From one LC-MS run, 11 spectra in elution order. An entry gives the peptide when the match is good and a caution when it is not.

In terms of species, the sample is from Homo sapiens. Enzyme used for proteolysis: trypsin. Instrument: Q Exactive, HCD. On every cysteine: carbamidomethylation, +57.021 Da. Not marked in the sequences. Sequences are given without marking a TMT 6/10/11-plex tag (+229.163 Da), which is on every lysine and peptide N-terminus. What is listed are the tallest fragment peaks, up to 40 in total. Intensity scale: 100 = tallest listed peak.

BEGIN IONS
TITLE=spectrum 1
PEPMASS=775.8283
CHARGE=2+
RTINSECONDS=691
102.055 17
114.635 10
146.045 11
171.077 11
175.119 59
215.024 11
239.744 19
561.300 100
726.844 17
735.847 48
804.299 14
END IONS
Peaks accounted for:
mz,ion
175.119,y1
561.300,y5
804.299,b4
726.844,prec-H3PO4^2+
102.055,imm. E
Top candidate: DY(ph)SEADGLSER
Reliability: high, 90%
Order not shown by the fragments: D1-E4, A5-D6, G7-E10

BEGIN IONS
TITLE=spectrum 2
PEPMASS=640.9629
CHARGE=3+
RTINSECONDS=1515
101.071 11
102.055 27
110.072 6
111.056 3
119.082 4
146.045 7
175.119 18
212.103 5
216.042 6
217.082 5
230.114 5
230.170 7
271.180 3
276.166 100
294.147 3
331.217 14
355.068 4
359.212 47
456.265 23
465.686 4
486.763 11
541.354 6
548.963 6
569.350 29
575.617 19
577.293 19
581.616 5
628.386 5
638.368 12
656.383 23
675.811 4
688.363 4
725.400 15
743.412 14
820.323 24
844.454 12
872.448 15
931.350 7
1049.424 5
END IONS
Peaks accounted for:
mz,ion
175.119,y1
276.166,y2
577.293,y5
820.323,y6
1049.424,y8
359.212,b1
456.265,b2
569.350,b3
656.383,b4
743.412,b5
872.448,b6
931.350,y7-NH3
465.686,y7-H2O^2+
638.368,b4-H2O
725.400,b5-H2O
331.217,a1
541.354,a3
628.386,a4
212.103,internal TQ-H2O
217.082,internal SE
230.114,internal TQ
101.071,imm. Q
102.055,imm. E
216.042,imm. Y(ph)
230.170,cleaved tag
Top candidate: EPLSSETQY(ph)SVDTR
Reliability: very high, 99%
Order not shown by the fragments: T7-Q8, S10-D12

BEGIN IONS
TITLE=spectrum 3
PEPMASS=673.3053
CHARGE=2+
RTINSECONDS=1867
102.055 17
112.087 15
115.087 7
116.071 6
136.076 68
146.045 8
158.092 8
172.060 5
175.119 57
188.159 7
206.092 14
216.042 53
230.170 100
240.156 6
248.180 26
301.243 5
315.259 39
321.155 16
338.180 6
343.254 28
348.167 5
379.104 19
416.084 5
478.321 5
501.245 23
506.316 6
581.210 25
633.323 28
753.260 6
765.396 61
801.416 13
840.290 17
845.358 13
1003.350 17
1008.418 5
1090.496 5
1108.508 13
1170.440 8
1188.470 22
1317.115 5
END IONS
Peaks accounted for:
mz,ion
175.119,y1
338.180,y2
581.210,y3
753.260,y5
840.290,y6
1003.350,y7
343.254,b1
506.316,b2
765.396,b5
1008.418,b6
158.092,y1-NH3
321.155,y2-NH3
315.259,a1
478.321,a2
416.084,internal GDY(ph)
112.087,imm. R-NH3
136.076,imm. Y
216.042,imm. Y(ph)
230.170,cleaved tag
Top candidate: IYSGDY(ph)YR
Reliability: high, 95%
Order not shown by the fragments: G4-D5

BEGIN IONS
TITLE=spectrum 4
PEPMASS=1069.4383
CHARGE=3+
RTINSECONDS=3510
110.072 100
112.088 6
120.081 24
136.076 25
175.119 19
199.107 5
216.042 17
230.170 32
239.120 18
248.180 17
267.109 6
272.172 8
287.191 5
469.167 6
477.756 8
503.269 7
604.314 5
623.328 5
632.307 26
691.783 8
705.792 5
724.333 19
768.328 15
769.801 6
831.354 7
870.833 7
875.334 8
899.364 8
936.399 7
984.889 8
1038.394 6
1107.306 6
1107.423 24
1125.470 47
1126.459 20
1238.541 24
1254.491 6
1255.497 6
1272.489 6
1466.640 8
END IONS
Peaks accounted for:
mz,ion
175.119,y1
768.328,y8
899.364,y9
1125.470,y11
1238.541,y12
1466.640,y14
287.191,b1
503.269,b3
632.307,b4
875.334,b5
1038.394,b6
1272.489,b8
769.801,b10^2+
870.833,b12^2+
984.889,b14^2+
1107.423,b7-H2O
1254.491,b8-H2O
604.314,a4
267.109,internal HE
469.167,internal HESD
110.072,imm. H
112.088,imm. R-NH3
120.081,imm. F
136.076,imm. Y
216.042,imm. Y(ph)
230.170,cleaved tag
1255.497,b8-H2O M+1
Top candidate: GSEEY(ph)YSFHESDLDLPEMGSGSMSSR
Reliability: high, 95%
Order not shown by the fragments: S2-E3, S7-F8, H9-E10, S11-D12, L13-D14, P16-E17, G19-S25

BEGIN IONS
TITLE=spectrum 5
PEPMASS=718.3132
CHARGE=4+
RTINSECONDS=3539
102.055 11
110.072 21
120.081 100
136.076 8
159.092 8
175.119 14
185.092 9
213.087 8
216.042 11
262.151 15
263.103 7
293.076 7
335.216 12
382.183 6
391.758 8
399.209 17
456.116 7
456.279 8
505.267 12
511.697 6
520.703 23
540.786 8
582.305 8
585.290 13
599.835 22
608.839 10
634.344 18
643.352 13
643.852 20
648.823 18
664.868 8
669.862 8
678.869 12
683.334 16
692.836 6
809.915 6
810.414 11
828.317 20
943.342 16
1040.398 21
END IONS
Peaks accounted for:
mz,ion
175.119,y1
262.151,y2
399.209,y3
585.290,y4
828.317,y5
943.342,y6
1040.398,y7
520.703,y7^2+
505.267,b6^2+
540.786,b7^2+
648.823,b9^2+
382.183,y3-NH3
511.697,y7-H2O^2+
335.216,b4-H3PO4^2+
391.758,b5-H3PO4^2+
456.279,b6-H3PO4^2+
582.305,b8-H2O^2+
599.835,b9-H3PO4^2+
643.352,b10-H3PO4^2+
683.334,b10-H2O^2+
678.869,b11-H3PO4^2+
809.915,b13-H3PO4^2+
185.092,internal PD-CO
213.087,internal PD
263.103,internal FD
456.116,internal PDY(ph)
102.055,imm. E
110.072,imm. H
120.081,imm. F
136.076,imm. Y
159.092,imm. W
216.042,imm. Y(ph)
643.852,b10-H3PO4^2+ M+1
810.414,b13-H3PO4^2+ M+1
Top candidate: T(ph)LRSLEATDSAFDNPDY(ph)WHSR
Reliability: moderate, 70%
Next best: TLRS(ph)LEATDSAFDNPDY(ph)WHSR [very low, 25%]

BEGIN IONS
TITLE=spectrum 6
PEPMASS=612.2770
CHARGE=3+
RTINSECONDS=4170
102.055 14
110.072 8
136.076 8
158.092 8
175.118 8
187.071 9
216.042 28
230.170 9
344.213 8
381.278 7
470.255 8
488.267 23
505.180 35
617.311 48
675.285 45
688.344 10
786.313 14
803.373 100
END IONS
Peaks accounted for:
mz,ion
175.118,y1
505.180,y3
675.285,y5
344.213,b1
488.267,b3
617.311,b4
688.344,b5
803.373,b6
158.092,y1-NH3
786.313,y6-H2O
470.255,b3-H2O
187.071,internal AD
102.055,imm. E
136.076,imm. Y
216.042,imm. Y(ph)
230.170,cleaved tag
Top candidate: NGSEADIDEGLY(ph)SR
Reliability: very high, 98%
Order not shown by the fragments: G2-S3, I7-E9, G10-L11, Y12-S13

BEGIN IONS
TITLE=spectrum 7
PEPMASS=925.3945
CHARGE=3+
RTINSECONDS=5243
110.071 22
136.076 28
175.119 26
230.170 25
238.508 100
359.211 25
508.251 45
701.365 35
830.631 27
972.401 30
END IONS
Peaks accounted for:
mz,ion
175.119,y1
508.251,y4
972.401,y8
359.211,b1
701.365,b4
136.076,imm. Y
230.170,cleaved tag
Top candidate: ENVEY(ph)IEREESDGEYDEFGR
Reliability: moderate, 80%
Next best: ENVEYIEREES(ph)DGEYDEFGR [very low, 10%]

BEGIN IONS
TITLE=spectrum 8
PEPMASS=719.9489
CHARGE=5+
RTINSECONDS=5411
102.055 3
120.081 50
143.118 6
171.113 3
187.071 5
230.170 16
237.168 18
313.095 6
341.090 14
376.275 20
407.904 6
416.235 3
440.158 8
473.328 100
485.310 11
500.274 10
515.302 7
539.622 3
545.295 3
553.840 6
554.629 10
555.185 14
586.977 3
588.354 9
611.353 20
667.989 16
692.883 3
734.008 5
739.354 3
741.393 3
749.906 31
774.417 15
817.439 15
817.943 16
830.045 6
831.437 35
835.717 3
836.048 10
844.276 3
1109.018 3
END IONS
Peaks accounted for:
mz,ion
376.275,y1
473.328,y2
237.168,y2^2+
588.354,y3
774.417,y5
416.235,b2
515.302,b3
485.310,b5^2+
553.840,b6^2+
611.353,b7^2+
407.904,b7^3+
692.883,b8^2+
749.906,b9^2+
500.274,b9^3+
831.437,b10^2+
554.629,b10^3+
586.977,b11^3+
667.989,b12^3+
739.354,b14^3+
835.717,b17^3+
741.393,b9-NH3^2+
143.118,internal GL-CO
171.113,internal GL
187.071,internal GE
313.095,internal PY(ph)-CO
341.090,internal PY(ph)
440.158,internal PY(ph)V
555.185,internal PY(ph)VD
102.055,imm. E
120.081,imm. F
230.170,cleaved tag
Top candidate: GEVPKHDYNYPY(ph)VDSSDFGLGEDPK
Reliability: moderate, 75%
Next best: GEVPKHDYNYPYVDS(ph)SDFGLGEDPK [very low, 10%]; GEVPKHDYNYPYVDSS(ph)DFGLGEDPK [very low, 10%]

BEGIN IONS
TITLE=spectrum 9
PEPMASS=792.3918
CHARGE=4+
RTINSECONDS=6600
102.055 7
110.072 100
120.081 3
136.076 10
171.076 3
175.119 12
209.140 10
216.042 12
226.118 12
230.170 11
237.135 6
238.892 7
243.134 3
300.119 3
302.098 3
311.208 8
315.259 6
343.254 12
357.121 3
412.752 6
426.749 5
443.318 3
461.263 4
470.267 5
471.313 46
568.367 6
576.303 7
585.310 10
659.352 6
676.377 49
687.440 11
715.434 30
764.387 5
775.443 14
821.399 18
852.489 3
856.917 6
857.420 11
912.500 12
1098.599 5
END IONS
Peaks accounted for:
mz,ion
175.119,y1
676.377,y6
775.443,y7
912.500,y8
1098.599,y10
343.254,b1
471.313,b2
568.367,b3
715.434,b4
852.489,b5
426.749,b5^2+
470.267,b6^2+
585.310,b8^2+
821.399,b12^2+
856.917,b13^2+
659.352,y6-NH3
461.263,b6-H2O^2+
576.303,b8-H2O^2+
315.259,a1
443.318,a2
687.440,a4
209.140,internal VH-CO
226.118,internal QP
237.135,internal VH
243.134,internal EL
302.098,internal DDA
357.121,internal IY(ph)
102.055,imm. E
110.072,imm. H
120.081,imm. F
136.076,imm. Y
216.042,imm. Y(ph)
230.170,cleaved tag
857.420,b13^2+ M+1
Top candidate: LQPFHSTELEDDAIY(ph)SVHVPAGLYR
Reliability: very high, 98%
Order not shown by the fragments: T7-E8, L9-D12, I14-Y15, S16-V17, P20-Y24

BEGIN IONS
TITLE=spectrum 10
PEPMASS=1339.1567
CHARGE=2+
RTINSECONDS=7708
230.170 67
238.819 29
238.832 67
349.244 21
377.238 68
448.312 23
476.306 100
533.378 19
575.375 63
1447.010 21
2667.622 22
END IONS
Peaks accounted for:
mz,ion
377.238,b1
476.306,b2
575.375,b3
349.244,a1
448.312,a2
230.170,cleaved tag
Top candidate: FVVIQNEDLGPASPLDSTFY(ph)R
Reliability: low, 45%
Next best: FVVIQNEDLGPAS(ph)PLDSTFYR [very low, 5%]; FVVIQNEDLGPASPLDS(ph)TFYR [very low, 5%]

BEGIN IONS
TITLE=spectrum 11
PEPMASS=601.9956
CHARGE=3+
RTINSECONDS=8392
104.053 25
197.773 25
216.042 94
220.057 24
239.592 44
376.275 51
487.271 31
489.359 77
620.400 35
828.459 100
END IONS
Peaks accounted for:
mz,ion
376.275,y1
489.359,y2
620.400,y3
487.271,b2
828.459,b5
104.053,imm. M
216.042,imm. Y(ph)
Top candidate: EQLIDY(ph)LMLK
Reliability: very high, 99%
Order not shown by the fragments: E1-Q2, L3-D5, Y6-L7